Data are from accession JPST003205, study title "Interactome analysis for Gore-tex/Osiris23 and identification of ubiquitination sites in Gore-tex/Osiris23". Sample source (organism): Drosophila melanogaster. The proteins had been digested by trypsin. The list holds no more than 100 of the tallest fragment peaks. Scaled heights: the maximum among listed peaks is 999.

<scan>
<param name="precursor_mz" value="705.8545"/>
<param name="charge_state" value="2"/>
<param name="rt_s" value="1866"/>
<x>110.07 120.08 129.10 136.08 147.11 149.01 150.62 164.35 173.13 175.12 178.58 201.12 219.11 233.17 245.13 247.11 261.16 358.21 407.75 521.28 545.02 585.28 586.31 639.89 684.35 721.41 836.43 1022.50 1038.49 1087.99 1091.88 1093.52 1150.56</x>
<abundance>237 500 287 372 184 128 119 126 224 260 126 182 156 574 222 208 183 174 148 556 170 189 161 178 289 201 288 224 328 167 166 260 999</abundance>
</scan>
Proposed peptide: FIGAGEDQAAYLR [99%]
Mods: none | Error: +0.4 ppm | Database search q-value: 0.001 | Protein: Very long chain fatty acid elongase 6 (Baldspot, Q9VV87) | Organism: Drosophila melanogaster | Observed mass: 1409.694 Da
Assigned peaks: y1 at 175.12, y6 at 721.41, y7 at 836.43, y9 at 1022.50, y10 at 1093.52, y11 at 1150.56, b2 at 261.16, a2 at 233.17, F immonium at 120.08, Y immonium at 136.08